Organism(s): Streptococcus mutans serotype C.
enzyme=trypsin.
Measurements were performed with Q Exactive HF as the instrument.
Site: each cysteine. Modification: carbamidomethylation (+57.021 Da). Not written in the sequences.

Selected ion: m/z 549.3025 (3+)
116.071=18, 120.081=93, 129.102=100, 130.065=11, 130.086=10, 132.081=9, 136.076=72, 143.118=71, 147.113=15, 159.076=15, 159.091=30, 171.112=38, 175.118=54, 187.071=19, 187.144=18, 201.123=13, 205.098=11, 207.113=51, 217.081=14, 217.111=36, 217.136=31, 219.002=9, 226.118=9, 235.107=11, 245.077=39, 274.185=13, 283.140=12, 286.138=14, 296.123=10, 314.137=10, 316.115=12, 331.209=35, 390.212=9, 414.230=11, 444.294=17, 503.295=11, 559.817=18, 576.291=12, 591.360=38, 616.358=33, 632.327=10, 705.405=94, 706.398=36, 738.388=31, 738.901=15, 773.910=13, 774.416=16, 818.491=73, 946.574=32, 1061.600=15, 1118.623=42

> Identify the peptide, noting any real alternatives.
VAN(+0.98)ELGDKINFLGVR (99%)

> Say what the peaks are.
y6+	705.41
Imm-F	120.08
y7+	818.49
a2+	143.12
y1+	175.12
y10+	1118.62
internal N(+0.98)E	245.08
y5+	591.36
b2+	171.11
y3+	331.21
y11++	616.36
y8+	946.57
y13++	738.39
internal AN(+0.98)	187.07
y10++	559.82
y4+	444.29
y14++ isotope	774.42
y9+	1061.60
internal AN(+0.98)-CO	159.08
internal N(+0.98)E-CO	217.08
b3+	286.14
y2+	274.19
y14++	773.91
internal AN(+0.98)E	316.12
internal LGDK	414.23
internal KINF	503.30

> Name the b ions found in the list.
b2 and b3.

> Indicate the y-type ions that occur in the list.
y1, y2, y3, y4, y5, y6, y7, y8, y9, y10, y11, y13 and y14.